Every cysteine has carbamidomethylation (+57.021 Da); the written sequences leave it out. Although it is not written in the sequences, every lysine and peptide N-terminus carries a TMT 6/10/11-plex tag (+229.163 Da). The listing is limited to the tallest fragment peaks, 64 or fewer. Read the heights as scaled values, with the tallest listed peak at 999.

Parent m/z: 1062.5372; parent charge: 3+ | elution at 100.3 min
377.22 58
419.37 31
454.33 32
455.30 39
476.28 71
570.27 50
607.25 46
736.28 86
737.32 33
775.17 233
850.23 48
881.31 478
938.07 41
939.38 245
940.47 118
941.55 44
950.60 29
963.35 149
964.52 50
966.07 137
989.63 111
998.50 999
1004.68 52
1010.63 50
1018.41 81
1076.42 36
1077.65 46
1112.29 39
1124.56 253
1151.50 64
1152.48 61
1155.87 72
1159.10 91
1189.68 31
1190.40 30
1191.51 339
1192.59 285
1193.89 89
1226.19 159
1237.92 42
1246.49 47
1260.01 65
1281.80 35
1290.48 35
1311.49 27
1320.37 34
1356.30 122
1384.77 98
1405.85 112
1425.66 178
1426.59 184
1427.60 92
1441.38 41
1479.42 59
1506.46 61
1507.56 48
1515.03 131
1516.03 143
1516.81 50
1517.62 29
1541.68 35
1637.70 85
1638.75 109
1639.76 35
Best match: FVMEGGLLDKPDNCPDMLFELMR (confidence 99%)
Formula: C135[13C]8H227N31[15N]2O40S4 | Theoretical neutral mass: 3184.5835 Da | Error: +2.0 ppm | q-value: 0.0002 | Source protein: Insulin-like growth factor 1 receptor (IGF1R, P08069) | Position in protein: 1224-1246 | Measured neutral mass: 3184.590 Da | Stretches of unproven order: P11-D12, P15-D16, L18-R23
Ion assignments:
377.22 58 b1
419.37 31 ?
454.33 32 ?
455.30 39 ?
476.28 71 b2
570.27 50 ?
607.25 46 b3
736.28 86 b4
737.32 33 b4+i
775.17 233 b10^2 or b5-H2O
850.23 48 b6
881.31 478 b12^2
938.07 41 b13^2
939.38 245 y7
940.47 118 y7+i
941.55 44 ?
950.60 29 ?
963.35 149 b7
964.52 50 b7+i
966.07 137 ?
989.63 111 ?
998.50 999 ?
1004.68 52 ?
1010.63 50 ?
1018.41 81 b14^2
1076.42 36 b8
1077.65 46 ?
1112.29 39 ?
1124.56 253 b16^2
1151.50 64 y9
1152.48 61 ?
1155.87 72 ?
1159.10 91 ?
1189.68 31 b17^2
1190.40 30 ?
1191.51 339 b9
1192.59 285 b9+i
1193.89 89 ?
1226.19 159 ?
1237.92 42 ?
1246.49 47 ?
1260.01 65 ?
1281.80 35 ?
1290.48 35 ?
1311.49 27 y10
1320.37 34 ?
1356.30 122 ?
1384.77 98 ?
1405.85 112 ?
1425.66 178 y11
1426.59 184 y11+i
1427.60 92 ?
1441.38 41 ?
1479.42 59 ?
1506.46 61 ?
1507.56 48 ?
1515.03 131 ?
1516.03 143 ?
1516.81 50 ?
1517.62 29 ?
1541.68 35 ?
1637.70 85 y13
1638.75 109 ?
1639.76 35 ?

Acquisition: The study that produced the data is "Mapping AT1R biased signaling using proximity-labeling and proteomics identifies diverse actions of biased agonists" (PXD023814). Origin (species): Homo sapiens. Sample details: material: cells (streptavidin-enriched proximity-labeled proteins); genotype: doxycycline-inducible AT1R-APEX overexpression; extract: biotin-streptavidin enrichment; method: TMT multiplexed labeling, Orbitrap. Digestion: trypsin. The data were collected using CID fragmentation. The fragment scans are low resolution (about ±0.5 m/z).